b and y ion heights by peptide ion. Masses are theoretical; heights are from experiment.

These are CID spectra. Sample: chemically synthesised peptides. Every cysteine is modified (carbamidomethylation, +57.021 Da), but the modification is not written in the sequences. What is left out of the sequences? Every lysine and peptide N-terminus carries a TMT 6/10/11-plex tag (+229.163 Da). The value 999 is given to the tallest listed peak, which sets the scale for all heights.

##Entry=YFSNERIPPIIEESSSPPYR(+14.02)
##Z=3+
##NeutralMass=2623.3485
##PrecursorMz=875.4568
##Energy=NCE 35
  peak_mz      Int.       Ion
=============================
  317.171        10      y5^2
  352.198        10        y2
  393.234       310        b1
  449.251        50        y3
  468.725        10      y8^2
  513.764       999      b6^2
  533.246        20      y9^2
  540.302       230        b2
  546.303       500        y4
  570.306       250      b7^2
  589.788        30     y10^2
  618.832       190      b8^2
  627.334       140        b3
  633.336       230        y5
  646.330        40     y11^2
  667.359       180      b9^2
  694.856        40     y12^2
  720.367       260        y6
  723.901       490     b10^2
  741.377       320        b4
  743.383       879     y13^2
  780.443       759     b11^2
  807.400       689        y7
  844.964       719     b12^2
  870.419        10        b5
  877.975        70     y15^2
  909.485       979     b13^2
  936.442       480        y8
  942.497        80     y16^2
  953.001       509     b14^2
  996.517       340     b15^2
  999.518       130     y17^2
 1026.521       549        b6
 1040.033       739     b16^2
 1043.034       350     y18^2
 1065.485       390        y9
 1088.560        80     b17^2
 1116.568       829     y19^2
 1137.086        50     b18^2
 1139.605       220        b7
 1178.569       320       y10
 1218.618       410     b19^2
 1236.657       280        b8
 1291.653        70       y11
 1333.710        10        b9
 1388.706       180       y12
 1446.794        50       b10
 1485.758       500       y13
 1559.878        30       b11
 1598.842        80       y14
 1688.921        20       b12
 1817.964        10       b13
 1904.996        10       b14

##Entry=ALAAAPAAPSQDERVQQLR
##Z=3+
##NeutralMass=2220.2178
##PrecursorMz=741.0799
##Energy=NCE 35
  peak_mz      Int.       Ion
=============================
  288.203        20        y2
  301.207       180        b1
  400.248       270      y6^2
  414.291       210        b2
  416.262        30        y3
  464.770       999      y7^2
  485.328       250        b3
  522.283        30      y8^2
  544.320        70        y4
  556.366       410        b4
  586.313        20      y9^2
  627.403       739        b5
  629.829        20     y10^2
  643.389       110        y5
  678.355       120     y11^2
  713.873       140     y12^2
  724.456        40        b6
  749.392        20     y13^2
  789.925       110     b14^2
  795.493       170        b7
  797.918       430     y14^2
  833.437       140     y15^2
  839.460        30     b15^2
  866.530       270        b8
  868.956       290     y16^2
  903.489        60     b16^2
  904.474       360     y17^2
  928.532        90        y7
  961.016       280     y18^2
  967.518       190     b17^2
 1024.060       150     b18^2
 1043.559        10        y8
 1293.700       210       b12
 1355.703        20       y11
 1422.743        50       b13
 1578.844        10       b14

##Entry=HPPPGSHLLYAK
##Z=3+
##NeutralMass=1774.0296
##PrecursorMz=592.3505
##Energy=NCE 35
  peak_mz      Int.       Ion
=============================
  362.234        20      y4^2
  367.229       370        b1
  376.276       250        y1
  418.776        10      y5^2
  447.313       470        y2
  464.282        30        b2
  470.254       969      b7^2
  487.305        40      y6^2
  526.796       999      b8^2
  530.821        10      y7^2
  559.332        40      y8^2
  561.335        20        b3
  607.858        40      y9^2
  610.376       989        y3
  656.385       160     y10^2
  658.387        30        b4
  664.869       549     b10^2
  700.388       270     b11^2
  704.911       719     y11^2
  715.409        20        b5
  723.460       849        y4
  802.441        60        b6
  836.544       160        y5
  939.500        30        b7

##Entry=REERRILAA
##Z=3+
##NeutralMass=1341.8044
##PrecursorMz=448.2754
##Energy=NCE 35
  peak_mz      Int.       Ion
=============================
  161.092        20        y2
  193.639        20      b1^2
  258.161        60      b2^2
  322.682        60      b3^2
  350.235       270      y6^2
  386.271       280        b1
  387.260        60        y4
  400.732        50      b4^2
  414.756       999      y7^2
  478.783        40      b5^2
  515.314       380        b2
  543.361        20        y5
  591.867        10      b7^2
  627.386        40      b8^2
  644.357        50        b3
  699.462        10        y6
  828.505        10        y7

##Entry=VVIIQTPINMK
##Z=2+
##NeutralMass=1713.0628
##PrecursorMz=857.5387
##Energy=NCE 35
  peak_mz      Int.       Ion
=============================
  329.239       180        b1
  376.276        20        y1
  428.307        80        b2
  507.316        20        y2
  541.391       100        b3
  621.359        30        y3
  654.475        70        b4
  782.534       999        b5
  831.496       140        y5
  883.581        60        b6
  932.544        60        y6
 1060.602        50        y7
 1173.686        80        y8
 1286.770        40        y9
 1385.839        30       y10

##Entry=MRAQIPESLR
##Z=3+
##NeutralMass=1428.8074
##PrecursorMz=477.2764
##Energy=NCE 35
  peak_mz      Int.       Ion
=============================
  175.119       290        y1
  259.160       150      b2^2
  288.203        30        y2
  294.678        70      b3^2
  301.169       370      y5^2
  357.711        20      y6^2
  358.707       410      b4^2
  361.211        50        b1
  375.235       450        y3
  415.249       260      b5^2
  421.740        10      y7^2
  457.259        80      y8^2
  463.776       180      b6^2
  504.278        70        y4
  517.312        20        b2
  528.297       999      b7^2
  535.309        30      y9^2
  571.813       230      b8^2
  588.349        60        b3
  601.330       879        y5
  628.355       100      b9^2
  714.414        50        y6
  716.407        40        b4
  829.492        20        b5
  842.473        10        y7
  913.510        20        y8

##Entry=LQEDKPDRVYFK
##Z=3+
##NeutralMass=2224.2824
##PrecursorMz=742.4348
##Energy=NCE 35
  peak_mz      Int.       Ion
=============================
  343.254        34        b1
  376.276        69        y1
  471.313       241        b2
  523.344        69        y2
  577.332        69      y7^2
  600.355        34        b3
  642.864       138      b7^2
  686.407        34        y3
  715.382       551        b4
  720.914       241      b8^2
  755.961       999      y8^2
  785.476        69        y4
  813.474        34      y9^2
  941.577        69        y5
  942.025       103     y11^2
 1284.720        69        b7

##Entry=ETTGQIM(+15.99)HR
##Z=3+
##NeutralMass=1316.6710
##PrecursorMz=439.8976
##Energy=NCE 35
  peak_mz      Int.       Ion
=============================
  175.119       310        y1
  286.652       207      y4^2
  312.178       310        y2
  350.682        69      y5^2
  359.213       103        b1
  379.192       241      y6^2
  429.716       172      y7^2
  459.213       551        y3
  460.260       310        b2
  480.240        34      y8^2
  561.308       448        b3
  572.297       999        y4
  618.330       276        b4
  700.356        34        y5
  746.388       413        b5
  757.377        34        y6
  859.472        69        b6

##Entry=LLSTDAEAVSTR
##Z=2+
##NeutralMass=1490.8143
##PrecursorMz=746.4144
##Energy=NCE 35
  peak_mz      Int.       Ion
=============================
  276.167        20        y2
  343.254       390        b1
  363.199        40        y3
  456.338       290        b2
  462.267        40        y4
  533.304       500        y5
  543.370       140        b3
  644.418        80        b4
  662.347        70        y6
  733.384       999        y7
  759.445       839        b5
  830.482       140        b6
  848.411       110        y8
  949.458       170        y9
  959.525       430        b7
 1030.562       280        b8
 1036.491       559       y10
 1129.630       240        b9
 1149.575       609       y11
 1216.662        50       b10
 1317.710        40       b11

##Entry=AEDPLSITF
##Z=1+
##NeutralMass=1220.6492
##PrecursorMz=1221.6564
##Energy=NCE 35
  peak_mz      Int.       Ion
=============================
  430.250        80        b2
  545.277       999        b3
  642.330        20        b4
  677.387        30        y6
  755.414       160        b5
  842.446       260        b6
  955.530       390        b7
 1056.578       310        b8

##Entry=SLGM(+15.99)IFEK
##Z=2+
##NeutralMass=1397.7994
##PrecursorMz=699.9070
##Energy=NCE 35
  peak_mz      Int.       Ion
=============================
  317.202       410        b1
  376.276       999        y1
  430.286       569        b2
  487.308       300        b3
  505.318       430        y2
  634.343       290        b4
  652.387       909        y3
  747.427       380        b5
  765.471       370        y4
  894.496       250        b6
  912.506       110        y5
  969.528       490        y6
 1023.538       629        b7
 1082.612       250        y7

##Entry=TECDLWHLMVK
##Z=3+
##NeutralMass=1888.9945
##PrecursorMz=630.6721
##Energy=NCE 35
  peak_mz      Int.       Ion
=============================
  331.218        10        b1
  376.276       280        y1
  428.767       210      y5^2
  460.260        20        b2
  475.344       340        y2
  521.807       100      y6^2
  578.349       240      y7^2
  586.274       999      b7^2
  606.385       709        y3
  642.816       280      b8^2
  708.336       300      b9^2
  715.878       100      y9^2
  719.469       450        y4
  735.318       200        b4
  757.870       190     b10^2
  780.399        20     y10^2
  848.402       150        b5
  856.528        70        y5
 1034.481       340        b6

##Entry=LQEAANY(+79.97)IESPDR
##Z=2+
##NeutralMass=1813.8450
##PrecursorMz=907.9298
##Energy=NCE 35
  peak_mz      Int.       Ion
=============================
  290.146        30        y2
  343.254       420        b1
  387.199       290        y3
  471.313       450        b2
  474.231       999        y4
  480.197        10      y7^2
  537.219        10      y8^2
  572.737       240      y9^2
  600.355       849        b3
  603.273       210        y5
  608.256        30     y10^2
  671.393       529        b4
  672.777       140     y11^2
  716.357       220        y6
  736.806        70     y12^2
  742.430       430        b5
  856.473       330        b6
  959.387       170        y7
 1073.430       310        y8
 1099.502       330        b7
 1144.467       539        y9
 1212.586       370        b8
 1215.504       809       y10
 1341.629       989        b9
 1344.547       140       y11
 1428.661       210       b10
 1472.605        50       y12
 1525.714        40       b11
 1640.741       559       b12